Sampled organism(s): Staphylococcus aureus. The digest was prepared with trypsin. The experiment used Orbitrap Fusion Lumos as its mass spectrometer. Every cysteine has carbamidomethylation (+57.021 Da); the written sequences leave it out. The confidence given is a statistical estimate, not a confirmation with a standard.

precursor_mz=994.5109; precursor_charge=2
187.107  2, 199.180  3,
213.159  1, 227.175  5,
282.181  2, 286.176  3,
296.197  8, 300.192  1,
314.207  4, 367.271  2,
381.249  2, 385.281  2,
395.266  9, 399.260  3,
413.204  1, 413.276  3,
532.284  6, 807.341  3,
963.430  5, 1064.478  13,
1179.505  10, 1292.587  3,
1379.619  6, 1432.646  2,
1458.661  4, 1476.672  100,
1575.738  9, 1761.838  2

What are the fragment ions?
532.284: y4+ | 807.341: y6+ | 963.430: y8+ | 1064.478: y9+ | 1179.505: y10+ | 1292.587: y11+ | 1379.619: y12+ | 1476.672: y13+ | 1575.738: y14+ | 1761.838: y16+ | 227.175: b2+ | 314.207: b3+ | 413.276: b4+ | 1458.661: y13-H2O+ | 296.197: b3-H2O+ | 395.266: b4-H2O+ | 199.180: a2+ | 385.281: a4+ | 187.107: SV internal | 282.181: ISV-H2O internal | 286.176: SVV internal | 300.192: ISV internal | 399.260: ISVV internal | 413.204: PSID internal

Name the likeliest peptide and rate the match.
LISVVPSIDTGVCDQQTR - 99%

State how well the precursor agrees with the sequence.
Expected m/z 994.5095; deviation +1.4 ppm.